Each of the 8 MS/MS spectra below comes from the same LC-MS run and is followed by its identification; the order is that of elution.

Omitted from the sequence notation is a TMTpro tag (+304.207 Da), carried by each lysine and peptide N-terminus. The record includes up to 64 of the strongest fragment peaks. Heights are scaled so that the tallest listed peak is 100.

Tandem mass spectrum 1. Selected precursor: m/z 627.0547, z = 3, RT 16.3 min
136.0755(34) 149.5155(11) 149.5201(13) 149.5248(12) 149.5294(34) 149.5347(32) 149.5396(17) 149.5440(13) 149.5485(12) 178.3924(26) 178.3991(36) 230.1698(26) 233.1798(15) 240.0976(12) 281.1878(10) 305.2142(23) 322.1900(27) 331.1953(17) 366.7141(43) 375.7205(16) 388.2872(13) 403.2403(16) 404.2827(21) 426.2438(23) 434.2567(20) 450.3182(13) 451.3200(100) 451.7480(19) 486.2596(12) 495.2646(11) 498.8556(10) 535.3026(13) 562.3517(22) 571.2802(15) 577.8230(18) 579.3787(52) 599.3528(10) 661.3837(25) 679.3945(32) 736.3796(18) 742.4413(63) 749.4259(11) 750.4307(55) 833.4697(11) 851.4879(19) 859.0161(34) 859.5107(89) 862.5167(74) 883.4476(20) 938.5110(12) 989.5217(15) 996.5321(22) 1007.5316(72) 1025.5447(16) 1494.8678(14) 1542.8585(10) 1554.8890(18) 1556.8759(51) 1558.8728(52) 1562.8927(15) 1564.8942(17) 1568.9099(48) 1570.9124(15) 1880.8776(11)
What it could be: {"ETSNFIKK": "90%"}
Precursor error: +1.4 ppm
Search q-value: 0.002
Fragment ions:
  451.3200 y1
  498.8556 y3^2
  434.2567 b1
  535.3026 b2
  736.3796 b4
  883.4476 b5
  996.5321 b6
  305.2142 cleaved tag

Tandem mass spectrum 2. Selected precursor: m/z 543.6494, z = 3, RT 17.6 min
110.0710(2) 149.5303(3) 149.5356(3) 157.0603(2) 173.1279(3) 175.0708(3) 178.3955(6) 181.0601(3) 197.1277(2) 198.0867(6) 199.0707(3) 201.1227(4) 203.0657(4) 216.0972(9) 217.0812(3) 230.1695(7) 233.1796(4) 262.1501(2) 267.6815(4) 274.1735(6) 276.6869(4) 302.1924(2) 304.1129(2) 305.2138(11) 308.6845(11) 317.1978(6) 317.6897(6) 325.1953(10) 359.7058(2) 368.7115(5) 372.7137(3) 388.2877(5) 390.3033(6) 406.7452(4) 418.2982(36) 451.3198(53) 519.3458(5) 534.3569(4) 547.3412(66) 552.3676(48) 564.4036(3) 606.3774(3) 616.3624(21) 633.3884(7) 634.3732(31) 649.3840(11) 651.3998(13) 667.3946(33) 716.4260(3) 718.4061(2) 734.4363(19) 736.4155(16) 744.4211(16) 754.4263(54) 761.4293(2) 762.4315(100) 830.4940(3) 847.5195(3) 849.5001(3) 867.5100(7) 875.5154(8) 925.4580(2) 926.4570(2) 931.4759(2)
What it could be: {"LESQLSDTK": "99%"}
Precursor error: -0.9 ppm
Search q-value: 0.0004
Fragment ions:
  451.3198 y1
  552.3676 y2
  276.6869 y2^2
  667.3946 y3
  754.4263 y4
  867.5100 y5
  418.2982 b1
  547.3412 b2
  634.3732 b3
  762.4315 b4
  875.5154 b5
  534.3569 y2-H2O
  267.6815 y2-H2O^2
  649.3840 y3-H2O
  325.1953 y3-H2O^2
  736.4155 y4-H2O
  368.7115 y4-H2O^2
  849.5001 y5-H2O
  616.3624 b3-H2O
  744.4211 b4-H2O
  390.3033 a1
  519.3458 a2
  606.3774 a3
  734.4363 a4
  847.5195 a5
  173.1279 internal LS-CO
  175.0708 internal SD-CO
  198.0867 internal SQ-H2O
  199.0707 internal ES-H2O
  201.1227 internal LS
  203.0657 internal SD
  216.0972 internal SQ
  217.0812 internal ES
  304.1129 internal SDT
  305.2138 cleaved tag

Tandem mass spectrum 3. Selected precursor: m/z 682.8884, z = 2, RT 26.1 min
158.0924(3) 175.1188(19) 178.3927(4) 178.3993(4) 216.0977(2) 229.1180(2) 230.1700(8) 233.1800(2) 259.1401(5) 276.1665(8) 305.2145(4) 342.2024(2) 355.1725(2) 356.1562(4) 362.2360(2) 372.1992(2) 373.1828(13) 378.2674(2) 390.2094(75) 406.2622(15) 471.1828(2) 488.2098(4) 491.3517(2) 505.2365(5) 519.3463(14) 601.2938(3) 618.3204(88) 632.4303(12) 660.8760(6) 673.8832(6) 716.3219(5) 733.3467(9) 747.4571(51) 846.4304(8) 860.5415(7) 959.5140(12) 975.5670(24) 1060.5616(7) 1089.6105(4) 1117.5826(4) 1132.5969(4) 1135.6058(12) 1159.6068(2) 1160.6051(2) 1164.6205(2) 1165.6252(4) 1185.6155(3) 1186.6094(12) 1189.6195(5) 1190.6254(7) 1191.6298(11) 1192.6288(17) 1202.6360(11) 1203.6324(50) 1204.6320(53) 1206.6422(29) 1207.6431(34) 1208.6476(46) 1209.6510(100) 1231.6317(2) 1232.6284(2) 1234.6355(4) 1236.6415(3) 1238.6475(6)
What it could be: {"TLLDIDNTR": "99%"}
Precursor error: -0.7 ppm
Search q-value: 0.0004
Fragment ions:
  175.1188 y1
  276.1665 y2
  390.2094 y3
  505.2365 y4
  618.3204 y5
  733.3467 y6
  846.4304 y7
  959.5140 y8
  406.2622 b1
  519.3463 b2
  632.4303 b3
  747.4571 b4
  860.5415 b5
  975.5670 b6
  1089.6105 b7
  158.0924 y1-NH3
  259.1401 y2-NH3
  372.1992 y3-H2O
  373.1828 y3-NH3
  488.2098 y4-NH3
  601.2938 y5-NH3
  716.3219 y6-NH3
  378.2674 a1
  491.3517 a2
  673.8832 precursor-H2O^2
  216.0977 internal NT
  229.1180 internal LD
  342.2024 internal LLD
  305.2145 cleaved tag

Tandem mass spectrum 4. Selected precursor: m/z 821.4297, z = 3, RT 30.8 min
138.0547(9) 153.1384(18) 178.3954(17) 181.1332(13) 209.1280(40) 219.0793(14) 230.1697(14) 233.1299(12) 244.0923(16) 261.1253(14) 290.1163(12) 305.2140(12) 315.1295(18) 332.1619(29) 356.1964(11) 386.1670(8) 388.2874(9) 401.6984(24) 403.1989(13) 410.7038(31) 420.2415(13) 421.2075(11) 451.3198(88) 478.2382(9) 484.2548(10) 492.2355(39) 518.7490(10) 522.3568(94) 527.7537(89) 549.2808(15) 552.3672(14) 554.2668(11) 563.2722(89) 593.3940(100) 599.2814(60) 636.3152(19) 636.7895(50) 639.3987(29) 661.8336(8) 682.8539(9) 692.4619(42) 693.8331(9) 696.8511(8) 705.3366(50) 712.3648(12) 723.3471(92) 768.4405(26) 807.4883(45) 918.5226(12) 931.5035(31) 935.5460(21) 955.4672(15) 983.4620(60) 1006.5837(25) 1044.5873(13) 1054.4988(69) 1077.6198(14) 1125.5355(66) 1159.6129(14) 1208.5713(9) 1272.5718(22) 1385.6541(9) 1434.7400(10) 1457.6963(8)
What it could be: {"DESSPYAAM(ox)LAAQDVAAK": "99%"}
Precursor error: +0.7 ppm
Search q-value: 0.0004
Fragment ions:
  451.3198 y1
  522.3568 y2
  593.3940 y3
  692.4619 y4
  807.4883 y5
  935.5460 y6
  1006.5837 y7
  1077.6198 y8
  420.2415 b1
  549.2808 b2
  636.3152 b3
  723.3471 b4
  983.4620 b6
  1054.4988 b7
  1125.5355 b8
  1272.5718 b9
  1385.6541 b10
  918.5226 y6-NH3
  705.3366 b4-H2O
  1208.5713 b9-CH4SO
  955.4672 a6
  219.0793 internal AM(ox)
  233.1299 internal PY-CO
  244.0923 internal QD
  261.1253 internal PY
  290.1163 internal AAM(ox)
  315.1295 internal AQD
  332.1619 internal PYA
  386.1670 internal AAQD
  403.1989 internal PYAA
  305.2140 cleaved tag

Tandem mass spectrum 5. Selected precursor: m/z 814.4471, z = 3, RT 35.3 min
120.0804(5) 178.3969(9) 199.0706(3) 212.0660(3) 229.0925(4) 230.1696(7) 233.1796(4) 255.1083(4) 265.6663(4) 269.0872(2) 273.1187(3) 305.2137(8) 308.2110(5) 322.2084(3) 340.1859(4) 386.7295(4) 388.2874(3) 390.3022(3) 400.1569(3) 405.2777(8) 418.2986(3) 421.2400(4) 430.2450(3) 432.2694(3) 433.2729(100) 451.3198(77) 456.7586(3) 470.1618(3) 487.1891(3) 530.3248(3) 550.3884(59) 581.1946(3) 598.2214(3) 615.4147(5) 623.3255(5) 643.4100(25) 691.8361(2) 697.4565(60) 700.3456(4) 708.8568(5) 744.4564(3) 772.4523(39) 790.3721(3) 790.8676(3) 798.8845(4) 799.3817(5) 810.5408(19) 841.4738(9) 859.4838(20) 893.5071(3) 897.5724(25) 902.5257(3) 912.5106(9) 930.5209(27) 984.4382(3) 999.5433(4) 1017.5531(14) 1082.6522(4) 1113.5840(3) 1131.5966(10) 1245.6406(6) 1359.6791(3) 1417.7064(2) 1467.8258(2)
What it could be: {"QPLESASNNNGQSLFVK": "99%"}
Precursor error: -0.5 ppm
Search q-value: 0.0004
Fragment ions:
  451.3198 y1
  550.3884 y2
  697.4565 y3
  810.5408 y4
  897.5724 y5
  1082.6522 y7
  433.2729 b1
  530.3248 b2
  643.4100 b3
  772.4523 b4
  859.4838 b5
  930.5209 b6
  1017.5531 b7
  1131.5966 b8
  1245.6406 b9
  1359.6791 b10
  841.4738 b5-H2O
  912.5106 b6-H2O
  999.5433 b7-H2O
  1113.5840 b8-H2O
  405.2777 a1
  615.4147 a3
  744.4564 a4
  902.5257 a6
  229.0925 internal NN
  255.1083 internal ASN-H2O
  273.1187 internal ASN
  340.1859 internal PLE
  400.1569 internal NNNG
  120.0804 imm F
  305.2137 cleaved tag

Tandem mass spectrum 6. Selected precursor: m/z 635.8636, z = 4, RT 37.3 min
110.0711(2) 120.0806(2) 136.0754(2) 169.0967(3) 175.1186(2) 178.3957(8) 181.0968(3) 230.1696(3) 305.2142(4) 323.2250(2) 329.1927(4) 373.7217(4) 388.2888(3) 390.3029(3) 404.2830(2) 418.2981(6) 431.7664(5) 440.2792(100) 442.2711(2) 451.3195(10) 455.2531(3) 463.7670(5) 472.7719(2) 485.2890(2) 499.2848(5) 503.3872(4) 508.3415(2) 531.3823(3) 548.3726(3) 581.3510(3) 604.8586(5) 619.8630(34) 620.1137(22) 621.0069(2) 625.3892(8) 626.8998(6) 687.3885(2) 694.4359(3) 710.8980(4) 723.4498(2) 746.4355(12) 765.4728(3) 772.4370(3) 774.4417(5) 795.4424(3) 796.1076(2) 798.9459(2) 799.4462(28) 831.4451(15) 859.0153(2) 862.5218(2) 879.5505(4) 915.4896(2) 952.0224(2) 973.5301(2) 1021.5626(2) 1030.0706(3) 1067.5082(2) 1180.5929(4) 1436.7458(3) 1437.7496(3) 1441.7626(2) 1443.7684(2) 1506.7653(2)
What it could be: {"IIM(ox)ATNRPDTLDPALLRPGR": "90%"}
Precursor error: +0.9 ppm
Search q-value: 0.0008
Fragment ions:
  175.1186 y1
  329.1927 y3
  485.2890 y4
  879.5505 y8
  440.2792 y8^2
  604.8586 y11^2
  710.8980 y13^2
  418.2981 b1
  531.3823 b2
  831.4451 b12^2
  915.4896 b14^2
  581.3510 y5-NH3
  694.4359 y6-NH3
  765.4728 y7-NH3
  862.5218 y8-NH3
  431.7664 y8-NH3^2
  390.3029 a1
  503.3872 a2
  619.8630 precursor-CH4SO^4
  169.0967 internal PA
  305.2142 cleaved tag
  620.1137 precursor-CH4SO^4 iso1

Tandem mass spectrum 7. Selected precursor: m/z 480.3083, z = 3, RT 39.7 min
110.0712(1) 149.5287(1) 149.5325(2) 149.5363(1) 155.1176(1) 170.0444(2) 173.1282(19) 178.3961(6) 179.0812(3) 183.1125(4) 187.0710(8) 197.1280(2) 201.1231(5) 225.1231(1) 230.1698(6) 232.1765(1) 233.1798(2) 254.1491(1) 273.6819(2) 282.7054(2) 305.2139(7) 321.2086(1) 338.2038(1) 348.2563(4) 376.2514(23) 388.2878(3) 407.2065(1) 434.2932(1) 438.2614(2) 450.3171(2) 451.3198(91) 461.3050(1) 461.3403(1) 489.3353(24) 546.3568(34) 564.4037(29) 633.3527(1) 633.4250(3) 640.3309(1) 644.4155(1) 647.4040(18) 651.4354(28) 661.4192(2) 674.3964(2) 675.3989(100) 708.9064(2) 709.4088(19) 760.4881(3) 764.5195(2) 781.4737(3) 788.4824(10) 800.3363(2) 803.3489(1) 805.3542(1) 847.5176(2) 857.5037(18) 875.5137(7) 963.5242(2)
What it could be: {"ALGELSLK": "99%"}
Precursor error: -1.5 ppm
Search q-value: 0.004
Fragment ions:
  451.3198 y1
  564.4037 y2
  282.7054 y2^2
  651.4354 y3
  764.5195 y4
  376.2514 b1
  489.3353 b2
  546.3568 b3
  675.3989 b4
  788.4824 b5
  875.5137 b6
  434.2932 y1-NH3
  633.4250 y3-H2O
  857.5037 b6-H2O
  348.2563 a1
  461.3403 a2
  647.4040 a4
  760.4881 a5
  847.5176 a6
  173.1282 internal LS-CO
  183.1125 internal LS-H2O
  187.0710 internal GE
  201.1231 internal LS
  305.2139 cleaved tag

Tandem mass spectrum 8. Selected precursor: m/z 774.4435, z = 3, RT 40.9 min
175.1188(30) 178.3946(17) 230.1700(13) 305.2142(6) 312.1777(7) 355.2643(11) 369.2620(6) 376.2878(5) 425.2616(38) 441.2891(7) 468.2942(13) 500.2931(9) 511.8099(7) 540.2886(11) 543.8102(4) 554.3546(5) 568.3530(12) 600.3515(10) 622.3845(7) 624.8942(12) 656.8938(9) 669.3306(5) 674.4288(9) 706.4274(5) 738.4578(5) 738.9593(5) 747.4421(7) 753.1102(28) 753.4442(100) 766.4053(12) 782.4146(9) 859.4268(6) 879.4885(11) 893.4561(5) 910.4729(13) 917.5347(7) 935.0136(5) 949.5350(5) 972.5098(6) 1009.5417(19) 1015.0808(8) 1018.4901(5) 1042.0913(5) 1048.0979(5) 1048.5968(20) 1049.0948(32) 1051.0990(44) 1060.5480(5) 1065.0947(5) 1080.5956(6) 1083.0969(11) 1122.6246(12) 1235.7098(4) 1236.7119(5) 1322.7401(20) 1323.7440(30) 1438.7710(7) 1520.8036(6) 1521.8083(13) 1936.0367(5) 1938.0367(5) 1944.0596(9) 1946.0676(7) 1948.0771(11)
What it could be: {"KM(ox)DSLLVQLEDLHR": "99%"}
Precursor error: +0.7 ppm
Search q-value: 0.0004
Fragment ions:
  175.1188 y1
  312.1777 y2
  425.2616 y3
  540.2886 y4
  669.3306 y5
  782.4146 y6
  910.4729 y7
  1009.5417 y8
  1122.6246 y9
  1235.7098 y10
  1322.7401 y11
  369.2620 b1^2
  500.2931 b3^2
  543.8102 b4^2
  600.3515 b5^2
  656.8938 b6^2
  706.4274 b7^2
  1520.8036 y13-CH4SO
  1065.0947 b13-H2O^2
  753.1102 precursor-CH4SO^3
  305.2142 cleaved tag
  1236.7119 y10 iso1
  1323.7440 y11 iso1

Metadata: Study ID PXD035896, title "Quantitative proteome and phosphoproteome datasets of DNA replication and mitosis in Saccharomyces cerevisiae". Sample species: Saccharomyces cerevisiae. Cells harvested by centrifugation, rinsed with 20% TCA, digested, TMT-labelled and multiplexed; proteome and phosphopeptide-enriched fractions analysed on Orbitrap Fusion Lumos and Orbitrap Eclipse. Recorded for this sample: strain: W303; material: cells; genotype: wild type; medium: YEPD (yeast extract, peptone, glucose); method: TMT isobaric labelling. enzyme=trypsin. Peptides were fragmented with HCD.